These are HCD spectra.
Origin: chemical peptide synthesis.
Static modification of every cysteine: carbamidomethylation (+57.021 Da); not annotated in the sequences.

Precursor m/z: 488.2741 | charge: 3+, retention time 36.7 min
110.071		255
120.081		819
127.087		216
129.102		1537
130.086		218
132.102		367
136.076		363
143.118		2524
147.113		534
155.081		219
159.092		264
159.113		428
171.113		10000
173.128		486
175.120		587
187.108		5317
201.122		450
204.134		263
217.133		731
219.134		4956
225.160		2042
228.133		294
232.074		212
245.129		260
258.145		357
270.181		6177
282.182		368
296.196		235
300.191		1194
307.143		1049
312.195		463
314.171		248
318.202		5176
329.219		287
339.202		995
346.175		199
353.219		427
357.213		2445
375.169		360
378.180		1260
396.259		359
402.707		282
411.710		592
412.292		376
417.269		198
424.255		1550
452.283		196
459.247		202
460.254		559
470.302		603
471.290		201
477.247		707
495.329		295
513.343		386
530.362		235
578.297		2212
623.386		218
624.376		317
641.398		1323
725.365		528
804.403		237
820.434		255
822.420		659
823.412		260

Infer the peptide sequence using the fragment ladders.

Precursor neutral mass is 1461.800 Da (m/z 488.2741, charge state 3+).

y ions in order from the C-terminus, measured from water plus a proton (19.018):
y1 147.113: +128.095 = K
y2 307.143: +160.030 = C(+57.02)
y3 378.180: +71.037 = A
y4 477.247: +99.067 = V
y5 578.297: +101.050 = T
y6 725.365: +147.068 = F
y7 822.420: +97.055 = P
From the end of the y ladder to the whole peptide (MH+): 640.39 = a stretch that the mass alone does not identify

b ladder as read from the N-terminus, with a proton (1.007) as the base:
b2 171.113: +170.106 = tentatively A + V, or G + L/I, order unknown
b4 412.292: +241.179 = tentatively K + L/I, order unknown
b5 513.343: +101.051 = T
b6 641.398: +128.055 = Q

Result: <gap 170.106><gap 241.179>TQPFTVACK, incomplete where a mass is shown.

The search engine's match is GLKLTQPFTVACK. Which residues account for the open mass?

170.106 = GL (calculated 170.106)
241.179 = KL (calculated 241.179)
Its calculated mass is 1461.801 Da, and the precursor gives 1461.800.

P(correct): 99%
Ions assigned:
120.081	immonium F
129.102	y(1)-H2O
130.086	y(1)-NH3
143.118	a(2)
147.113	y(1)
171.113	b(2)
282.182	b(3)-NH3
307.143	y(2)
312.195	b(6)-H2O^2+
346.175	internal PFT
378.180	y(3)
402.707	y(7)-H2O^2+
411.710	y(7)^2+
412.292	b(4)
471.290	internal KLTQ
477.247	y(4)
495.329	b(5)-H2O
513.343	b(5)
578.297	y(5)
623.386	b(6)-H2O
624.376	b(6)-NH3
641.398	b(6)
725.365	y(6)
804.403	y(7)-H2O
822.420	y(7)